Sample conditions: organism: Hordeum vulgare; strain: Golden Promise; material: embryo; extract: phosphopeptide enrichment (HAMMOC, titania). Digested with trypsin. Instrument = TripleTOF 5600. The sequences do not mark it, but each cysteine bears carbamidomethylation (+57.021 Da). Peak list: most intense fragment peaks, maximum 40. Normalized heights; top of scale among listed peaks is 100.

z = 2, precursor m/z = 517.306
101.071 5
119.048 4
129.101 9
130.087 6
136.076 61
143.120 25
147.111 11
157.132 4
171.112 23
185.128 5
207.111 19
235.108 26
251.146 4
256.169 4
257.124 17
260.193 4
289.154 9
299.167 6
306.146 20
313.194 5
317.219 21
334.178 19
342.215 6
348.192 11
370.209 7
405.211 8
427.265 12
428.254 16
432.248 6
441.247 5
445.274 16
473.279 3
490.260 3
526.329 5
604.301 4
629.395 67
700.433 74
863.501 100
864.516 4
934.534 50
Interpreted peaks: 101.071: imm Q | 129.101: y1-H2O | 130.087: y1-NH3 | 136.076: imm Y | 143.120: a2 | 147.111: y1 | 157.132: int AL-CO | 171.112: b2 | 185.128: int AL | 207.111: int AY-CO | 235.108: int AY | 257.124: int AQG | 260.193: y2 | 306.146: int AYA | 317.219: y3 | 334.178: b3 | 342.215: y7-NH3^2 | 348.192: int YAL | 370.209: int LAQG | 405.211: b4 | 427.265: y4-H2O | 428.254: y4-NH3 | 432.248: y8^2 | 445.274: y4 | 629.395: y6 | 700.433: y7 | 863.501: y8 | 934.534: y9
Plausible peptides:
#1 VAYALAQGLK (confidence 0.99)
PTMs: none | Chemical formula: C48H80N12O13 | Calculated mass: 1032.5968 Da | Explained intensity: 92% | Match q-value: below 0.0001 | Order not shown by the fragments: L5-A6